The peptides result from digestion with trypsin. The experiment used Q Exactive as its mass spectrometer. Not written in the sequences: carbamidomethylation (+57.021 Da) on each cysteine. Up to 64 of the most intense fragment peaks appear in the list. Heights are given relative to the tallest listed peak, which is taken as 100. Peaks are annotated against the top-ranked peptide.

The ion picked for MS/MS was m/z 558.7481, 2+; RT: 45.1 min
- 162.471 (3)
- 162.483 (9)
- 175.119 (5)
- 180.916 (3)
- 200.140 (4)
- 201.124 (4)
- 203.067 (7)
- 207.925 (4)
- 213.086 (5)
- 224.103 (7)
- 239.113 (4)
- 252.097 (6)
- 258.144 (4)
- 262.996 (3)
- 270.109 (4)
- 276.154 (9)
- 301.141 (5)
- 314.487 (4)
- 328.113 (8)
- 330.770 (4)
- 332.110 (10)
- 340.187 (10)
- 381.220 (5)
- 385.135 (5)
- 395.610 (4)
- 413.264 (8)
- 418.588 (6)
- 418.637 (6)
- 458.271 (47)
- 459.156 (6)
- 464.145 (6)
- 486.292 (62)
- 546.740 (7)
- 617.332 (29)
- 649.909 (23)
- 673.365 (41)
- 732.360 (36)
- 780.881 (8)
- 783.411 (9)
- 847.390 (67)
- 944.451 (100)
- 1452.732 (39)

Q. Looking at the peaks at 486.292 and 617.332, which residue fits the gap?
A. That is a gap of 131.040, so it matches methionine (M) (residue mass 131.040).

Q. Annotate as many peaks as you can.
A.
276.154	y2 +EK
486.292	y4 +PL
617.332	y5 +M
732.360	y6 +D
847.390	y7 +D
270.109	b3 +DGP
385.135	b4 +D
258.144	y2-H2O
252.097	b3-H2O
213.086	int. PD
328.113	int. PDD
340.187	int. PLE
459.156	int. PDDM

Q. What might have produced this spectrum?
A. DGPDDMPLEK, 99%

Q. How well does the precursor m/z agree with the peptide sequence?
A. +1.0 ppm, based on a calculated m/z of 558.7475.